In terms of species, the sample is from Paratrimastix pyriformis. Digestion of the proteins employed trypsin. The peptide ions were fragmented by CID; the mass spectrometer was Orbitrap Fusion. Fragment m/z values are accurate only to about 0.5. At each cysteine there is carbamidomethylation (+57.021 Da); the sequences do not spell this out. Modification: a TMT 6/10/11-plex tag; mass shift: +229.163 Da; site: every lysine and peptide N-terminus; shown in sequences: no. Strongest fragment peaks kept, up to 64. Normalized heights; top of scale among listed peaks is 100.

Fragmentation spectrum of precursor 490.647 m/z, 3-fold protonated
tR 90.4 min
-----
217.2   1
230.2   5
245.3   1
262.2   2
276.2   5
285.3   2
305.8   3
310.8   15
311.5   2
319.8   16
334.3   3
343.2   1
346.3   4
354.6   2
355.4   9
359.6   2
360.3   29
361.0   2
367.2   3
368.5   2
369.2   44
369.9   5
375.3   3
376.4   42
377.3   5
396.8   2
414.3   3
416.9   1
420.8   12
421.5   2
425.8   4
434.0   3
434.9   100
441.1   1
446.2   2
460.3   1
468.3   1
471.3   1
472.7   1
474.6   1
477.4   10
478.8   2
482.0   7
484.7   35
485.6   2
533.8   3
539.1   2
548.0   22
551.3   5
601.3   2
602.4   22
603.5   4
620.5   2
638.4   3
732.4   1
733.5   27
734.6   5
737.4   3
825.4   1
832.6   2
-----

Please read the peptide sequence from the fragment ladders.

The precursor's neutral mass is 1468.919 Da, given m/z 490.647 and charge 3+.

y ladder, read from the C-terminal end, beginning with water plus a proton (19.018):
y1 376.4: +357.4 = K(+229.16)
y3 602.4: +226.0 = possibly E + P, or L/I + L/I
y4 733.5: +131.1 = M
Subtracting the last y ion from MH+: 736.4 = residues not identified by this step

Reading the b ions from the N-terminus, with a proton (1.007) as the start:
b2 414.3: +413.3 = possibly A + L/I, or P + S, after taking off the terminal +229.16
b3 551.3: +137.0 = H
b4 638.4: +87.1 = S
b5 737.4: +99.0 = V

These singly charged ions give only part of the sequence: <gap 413.3>HSVM<gap 226.0>K.

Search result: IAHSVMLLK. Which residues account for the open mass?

The gap of 413.3 is (tmt)-IA, calculated 413.284.
The gap of 226.0 is LL, calculated 226.168.
Whole peptide: calculated 1468.921 Da, measured 1468.919.

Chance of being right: 0.99
Marked peaks: 376.4 -> y1, 602.4 -> y3, 733.5 -> y4, 367.2 -> y4(2+), 414.3 -> b2, 551.3 -> b3, 276.2 -> b3(2+), 638.4 -> b4, 319.8 -> b4(2+), 737.4 -> b5, 369.2 -> b5(2+), 434.9 -> b6(2+), 548.0 -> b8(2+), 310.8 -> b4-H2O(2+), 360.3 -> b5-H2O(2+), 484.7 -> parent-H2O(3+), 377.3 -> y1 M+1, 603.5 -> y3 M+1, 734.6 -> y4 M+1